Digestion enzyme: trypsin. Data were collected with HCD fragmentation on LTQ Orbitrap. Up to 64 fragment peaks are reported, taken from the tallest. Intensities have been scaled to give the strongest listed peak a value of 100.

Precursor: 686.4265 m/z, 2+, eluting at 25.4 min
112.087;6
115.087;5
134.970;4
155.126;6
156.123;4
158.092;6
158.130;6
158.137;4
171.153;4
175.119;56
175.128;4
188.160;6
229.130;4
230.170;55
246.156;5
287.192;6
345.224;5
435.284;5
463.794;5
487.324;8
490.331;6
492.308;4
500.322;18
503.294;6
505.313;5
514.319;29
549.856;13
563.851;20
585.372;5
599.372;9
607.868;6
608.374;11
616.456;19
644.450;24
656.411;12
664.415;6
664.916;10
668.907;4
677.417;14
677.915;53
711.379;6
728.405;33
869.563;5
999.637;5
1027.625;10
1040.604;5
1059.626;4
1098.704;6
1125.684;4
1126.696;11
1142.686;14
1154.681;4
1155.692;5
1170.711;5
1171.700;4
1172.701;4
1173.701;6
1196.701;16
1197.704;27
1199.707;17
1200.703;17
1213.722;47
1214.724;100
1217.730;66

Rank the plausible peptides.
- (tmt)-GK(tmt)PQGTVAR, probability 99%

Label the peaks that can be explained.
R-NH3 immonium 112.09, y(1)-NH3 158.09, y(1) 175.12, y(2)-NH3 229.13, intact tag 230.17, y(2) 246.16, b(1) 287.19, y(3) 345.22, b(4)++ 435.28, b(5)++ 463.79, y(5) 503.29, b(6)-H2O++ 505.31, b(6)++ 514.32, b(7)++ 563.85, b(8)++ 599.37, a(2) 616.46, b(2) 644.45, precursor-H2O++ 677.42, precursor-NH3++ 677.92, y(7)-NH3 711.38, y(7) 728.41, b(4) 869.56, a(6) 999.64, b(6) 1027.63, a(7) 1098.70, b(7) 1126.70

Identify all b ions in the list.
b1, b2, b4, b5, b6, b7 and b8.

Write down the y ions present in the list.
y1, y2, y3, y5 and y7.

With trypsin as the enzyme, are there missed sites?
No.